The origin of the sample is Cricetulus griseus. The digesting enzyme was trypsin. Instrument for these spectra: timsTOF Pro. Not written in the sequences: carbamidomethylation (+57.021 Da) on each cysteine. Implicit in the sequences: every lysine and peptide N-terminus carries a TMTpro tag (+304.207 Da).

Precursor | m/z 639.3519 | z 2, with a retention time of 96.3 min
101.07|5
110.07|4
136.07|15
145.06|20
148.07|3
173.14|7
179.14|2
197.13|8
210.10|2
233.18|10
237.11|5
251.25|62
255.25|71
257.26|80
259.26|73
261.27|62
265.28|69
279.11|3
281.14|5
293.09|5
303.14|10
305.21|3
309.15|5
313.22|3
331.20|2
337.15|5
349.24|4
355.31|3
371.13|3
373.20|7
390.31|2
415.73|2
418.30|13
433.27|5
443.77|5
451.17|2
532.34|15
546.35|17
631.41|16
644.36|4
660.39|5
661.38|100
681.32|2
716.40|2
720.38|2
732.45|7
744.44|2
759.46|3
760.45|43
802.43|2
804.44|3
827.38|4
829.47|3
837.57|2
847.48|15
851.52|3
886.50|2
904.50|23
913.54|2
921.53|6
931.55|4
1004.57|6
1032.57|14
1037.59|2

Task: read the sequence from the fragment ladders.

Charge 2+ and m/z 639.3519 put the neutral mass of the precursor at 1276.689 Da.

Beginning at a proton (1.007), read the b ions from the N-terminus:
b1 418.30: +417.29 = L/I with the terminal +304.21
b2 546.35: +128.05 = Q
b3 661.38: +115.03 = D
b4 760.45: +99.07 = V
b5 847.48: +87.03 = S
b6 904.50: +57.02 = G
b7 1032.57: +128.07 = Q
From the last b ion to the whole peptide (MH+ - H2O): 227.12 = a gap that could be L/I + N, or Q + V

Reading, N- to C-terminus: LQDVSGQ(227.12 Da) (unresolved stretches are given as masses). Leu and Ile weigh the same, so both are written L.

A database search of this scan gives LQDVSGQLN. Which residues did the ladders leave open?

227.12 = LN (calculated 227.127)
Whole peptide: calculated 1276.695 Da, measured 1276.689.

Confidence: high, 99%
Matched peaks:
| m/z | ion |
|---|---|
| 661.38 | b3 |
| 760.45 | b4 |
| 904.50 | b6 |
| 546.35 | b2 |
| 847.48 | b5 |
| 1032.57 | b7 |
| 418.30 | b1 |
| 732.45 | a4 |
| 1004.57 | a7 |
| 101.07 | imm(Q) |
| 644.36 | b3-NH3 |
| 829.47 | b5-H2O |
| 305.21 | whole tag |
| 886.50 | b6-H2O |